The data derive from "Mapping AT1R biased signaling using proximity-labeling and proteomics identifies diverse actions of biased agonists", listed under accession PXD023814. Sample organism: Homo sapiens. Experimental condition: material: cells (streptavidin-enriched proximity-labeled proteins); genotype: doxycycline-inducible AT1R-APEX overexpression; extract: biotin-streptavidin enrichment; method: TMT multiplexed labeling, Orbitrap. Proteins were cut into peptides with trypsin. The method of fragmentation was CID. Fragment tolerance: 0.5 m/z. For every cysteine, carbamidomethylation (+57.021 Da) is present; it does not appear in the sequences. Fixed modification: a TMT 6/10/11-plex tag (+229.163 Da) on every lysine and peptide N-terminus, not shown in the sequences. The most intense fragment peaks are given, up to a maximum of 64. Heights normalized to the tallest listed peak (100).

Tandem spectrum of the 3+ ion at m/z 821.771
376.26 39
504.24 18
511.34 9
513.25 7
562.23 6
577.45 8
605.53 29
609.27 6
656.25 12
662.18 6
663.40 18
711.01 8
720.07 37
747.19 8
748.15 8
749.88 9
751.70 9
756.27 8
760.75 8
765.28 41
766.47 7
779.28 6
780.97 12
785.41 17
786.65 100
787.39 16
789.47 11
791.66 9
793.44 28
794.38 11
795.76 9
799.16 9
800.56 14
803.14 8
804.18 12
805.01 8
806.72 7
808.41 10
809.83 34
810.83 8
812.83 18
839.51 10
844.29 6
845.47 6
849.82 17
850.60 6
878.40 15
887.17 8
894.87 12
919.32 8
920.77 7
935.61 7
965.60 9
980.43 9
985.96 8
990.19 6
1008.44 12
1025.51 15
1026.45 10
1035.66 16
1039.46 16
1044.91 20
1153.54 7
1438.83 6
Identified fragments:
- y1+ +K, 376.26
- y2+ +Q, 504.24
- y4+ +CT, 765.28
- y5+ +I, 878.40
- y6+ +F, 1025.51
- y6++, 513.25
- y9++ +GDI, 656.25
- y12++ +TVN, 812.83
- b5+, 839.51
- b7+ +TV, 1039.46
- b8+ +N, 1153.54
- b8++, 577.45
- b10++ +GD, 663.40
- b11+ +I, 1438.83
- b11++, 720.07
- b12++ +F, 793.44
- b13++ +I, 849.82
- b15++ +CT, 980.43
- b16++ +Q, 1044.91
- y6-NH3+, 1008.44
- b11-H2O++, 711.01
- b16-H2O++ or y16++, 1035.66
- y4+ iso1, 766.47
- y6+ iso1, 1026.45
Putative IDs:
* YIGFETVNGDIFICTQK (confidence 0.99)
Mods: only the fixed ones
Molecular formula: C107[13C]8H177N23[15N]2O32S
Theoretical neutral mass: 2462.2921 Da
Matched intensity: 44%
Cleavages seen: 9 of 16
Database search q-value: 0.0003
Measured neutral mass: 2462.291 Da
Order taken from the database: Y1-E5, T6-V7, G9-D10, C14-T15